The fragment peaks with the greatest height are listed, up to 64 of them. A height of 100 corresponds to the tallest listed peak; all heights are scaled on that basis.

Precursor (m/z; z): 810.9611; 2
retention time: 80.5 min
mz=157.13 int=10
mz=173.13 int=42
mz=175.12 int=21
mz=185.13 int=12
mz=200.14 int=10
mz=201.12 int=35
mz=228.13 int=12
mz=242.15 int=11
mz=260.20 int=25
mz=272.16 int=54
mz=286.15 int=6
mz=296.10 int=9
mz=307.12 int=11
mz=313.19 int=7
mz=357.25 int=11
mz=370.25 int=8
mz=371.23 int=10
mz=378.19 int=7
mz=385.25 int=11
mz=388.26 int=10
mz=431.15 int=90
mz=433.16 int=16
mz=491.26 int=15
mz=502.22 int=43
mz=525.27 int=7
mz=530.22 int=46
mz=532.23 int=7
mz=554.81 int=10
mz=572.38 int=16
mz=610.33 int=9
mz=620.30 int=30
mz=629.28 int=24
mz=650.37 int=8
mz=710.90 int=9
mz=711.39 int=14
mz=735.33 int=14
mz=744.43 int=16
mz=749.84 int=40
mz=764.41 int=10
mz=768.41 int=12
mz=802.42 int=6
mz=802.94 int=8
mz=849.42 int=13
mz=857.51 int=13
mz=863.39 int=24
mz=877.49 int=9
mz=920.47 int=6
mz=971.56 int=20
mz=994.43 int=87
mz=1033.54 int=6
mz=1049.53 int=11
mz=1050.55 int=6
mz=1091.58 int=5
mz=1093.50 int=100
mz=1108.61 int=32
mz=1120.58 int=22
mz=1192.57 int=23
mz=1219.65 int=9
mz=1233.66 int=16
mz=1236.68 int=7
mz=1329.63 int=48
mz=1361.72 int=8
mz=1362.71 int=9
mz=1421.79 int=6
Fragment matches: y2 260.20 | y3 388.26 | y5 572.38 | y7 744.43 | y8 857.51 | y9 971.56 | y10 1108.61 | y10^2 554.81 | y11 1236.68 | y13^2 710.90 | b2 201.12 | b3 272.16 | b4 385.25 | b6 650.37 | b7 764.41 | b8 877.49 | b10 1049.53 | b10^2 525.27 | b11 1120.58 | b12 1233.66 | b13 1361.72 | y3-H2O 370.25 | y3-NH3 371.23 | y10-NH3 1091.58 | y11-NH3 1219.65 | y11-NH3^2 610.33 | a2 173.13 | a4 357.25 | internal-ALQ 313.19 | b13 isotope 1362.71
First choice: TVALQHNLGDALQLK
Estimated confidence: 99%
Not ruled out: none
PTMs: none
Elemental formula: C71H121N21O22
Monoisotopic mass: 1619.8995 Da
Error: +5.0 ppm
Bonds covered: 11 of 14
Measured neutral mass: 1619.908 Da

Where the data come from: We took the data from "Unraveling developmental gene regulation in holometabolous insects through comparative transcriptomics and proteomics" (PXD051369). Sample source (organism): Bombyx mori. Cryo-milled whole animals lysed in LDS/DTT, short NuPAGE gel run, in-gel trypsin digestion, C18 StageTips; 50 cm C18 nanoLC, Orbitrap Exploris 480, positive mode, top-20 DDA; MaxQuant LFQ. Recorded for this sample: material: whole animal; time: egg, freshly laid (white); stage: egg. Digestion enzyme: trypsin. Acquisition details: instrument Orbitrap Exploris 480, fragmentation HCD.